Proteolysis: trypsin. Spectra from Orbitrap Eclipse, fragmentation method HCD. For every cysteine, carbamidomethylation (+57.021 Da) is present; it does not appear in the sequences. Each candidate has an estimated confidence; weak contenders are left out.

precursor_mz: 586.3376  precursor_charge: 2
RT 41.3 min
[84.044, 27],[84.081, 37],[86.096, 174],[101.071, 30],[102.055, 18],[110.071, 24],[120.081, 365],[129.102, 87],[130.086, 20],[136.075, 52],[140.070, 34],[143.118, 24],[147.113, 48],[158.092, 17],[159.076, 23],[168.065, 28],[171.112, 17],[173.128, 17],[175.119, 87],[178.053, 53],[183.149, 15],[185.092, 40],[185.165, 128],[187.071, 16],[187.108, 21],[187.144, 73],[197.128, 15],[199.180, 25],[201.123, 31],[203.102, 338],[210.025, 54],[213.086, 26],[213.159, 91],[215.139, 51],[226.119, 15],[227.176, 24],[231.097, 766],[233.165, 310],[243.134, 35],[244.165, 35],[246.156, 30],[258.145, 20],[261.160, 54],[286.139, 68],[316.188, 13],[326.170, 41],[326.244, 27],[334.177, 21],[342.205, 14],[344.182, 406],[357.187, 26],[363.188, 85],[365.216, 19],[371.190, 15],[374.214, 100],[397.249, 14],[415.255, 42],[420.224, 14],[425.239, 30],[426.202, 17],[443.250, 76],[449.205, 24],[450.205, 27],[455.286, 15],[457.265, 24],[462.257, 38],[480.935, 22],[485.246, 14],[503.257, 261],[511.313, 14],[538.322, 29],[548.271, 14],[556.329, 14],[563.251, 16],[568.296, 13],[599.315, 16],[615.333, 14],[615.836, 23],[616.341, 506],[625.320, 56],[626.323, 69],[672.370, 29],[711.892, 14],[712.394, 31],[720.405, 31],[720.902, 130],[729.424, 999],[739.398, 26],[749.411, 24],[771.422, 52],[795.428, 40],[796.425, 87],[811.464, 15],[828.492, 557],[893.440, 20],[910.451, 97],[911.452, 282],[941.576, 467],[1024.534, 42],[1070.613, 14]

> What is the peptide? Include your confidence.
TELVLLEQAR
Certainty: almost certain, 99%
Alternative assignments: -

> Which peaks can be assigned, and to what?
- y1, 175.119
- y2, 246.156
- y3, 374.214
- y4, 503.257
- y5, 616.341
- y6, 729.424
- y6²⁺, 365.216
- y7, 828.492
- y8, 941.576
- y9, 1070.613
- b2, 231.097
- b3, 344.182
- b4, 443.250
- b5, 556.329
- y1-NH3, 158.092
- y3-NH3, 357.187
- y4-H2O, 485.246
- y5-NH3, 599.315
- y6-NH3, 712.394
- y7-NH3, 811.464
- b2-H2O, 213.086
- b3-H2O, 326.170
- b4-H2O, 425.239
- b5-H2O, 538.322
- a2, 203.102
- a3, 316.188
- a4, 415.255
- internal-LV-CO, 185.165
- internal-LL-CO, 199.180
- internal-LV, 213.159
- internal-EL-CO, 215.139
- internal-LL, 227.176
- internal-EL, 243.134
- internal-LVL, 326.244
- internal-LEQ, 371.190
- internal-ELVL, 455.286
- immonium E-H2O, 84.044
- immonium L/I, 86.096
- immonium Q, 101.071
- immonium E, 102.055

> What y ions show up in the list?
y1, y2, y3, y4, y5, y6, y7, y8 and y9.

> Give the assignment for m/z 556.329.
Identity of m/z 556.329: b5 - the first 5 residues (TELVL), charge 1+.